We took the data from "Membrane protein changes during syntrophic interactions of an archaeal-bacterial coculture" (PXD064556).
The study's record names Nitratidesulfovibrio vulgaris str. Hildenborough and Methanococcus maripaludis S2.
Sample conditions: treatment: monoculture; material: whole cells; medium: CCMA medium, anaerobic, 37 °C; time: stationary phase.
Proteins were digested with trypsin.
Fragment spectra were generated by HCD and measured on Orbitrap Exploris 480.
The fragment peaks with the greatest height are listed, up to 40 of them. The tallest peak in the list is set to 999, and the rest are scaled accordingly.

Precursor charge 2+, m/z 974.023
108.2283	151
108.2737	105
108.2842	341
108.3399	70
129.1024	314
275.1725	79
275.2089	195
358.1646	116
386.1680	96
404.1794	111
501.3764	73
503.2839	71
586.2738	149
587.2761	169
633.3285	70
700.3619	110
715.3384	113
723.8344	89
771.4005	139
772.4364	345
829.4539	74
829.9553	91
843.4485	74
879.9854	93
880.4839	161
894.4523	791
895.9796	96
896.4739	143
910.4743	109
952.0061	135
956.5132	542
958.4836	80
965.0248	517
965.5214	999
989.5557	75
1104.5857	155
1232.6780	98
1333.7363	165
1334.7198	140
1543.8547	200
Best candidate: TSTNPITKDEETELLKK (confidence 0.75); or TSTNPITKDEETELIKK (confidence 0.25)
Identified fragments for the first candidate: 129.10: y1-18 | 275.21: y2 | 386.17: b4-18 | 404.18: b4 | 501.38: y4 | 723.83: b13(2+) | 772.44: y13(2+) | 829.45: y14(2+) | 829.96: y14(2+) M+1 | 843.45: b8 | 879.99: y15(2+) | 880.48: y15(2+) M+1 | 958.48: b9 | 965.02: precursor-18(2+) | 965.52: precursor-17(2+) | 989.56: y8 | 1104.59: y9 | 1232.68: y10 | 1333.74: y11 | 1543.85: y13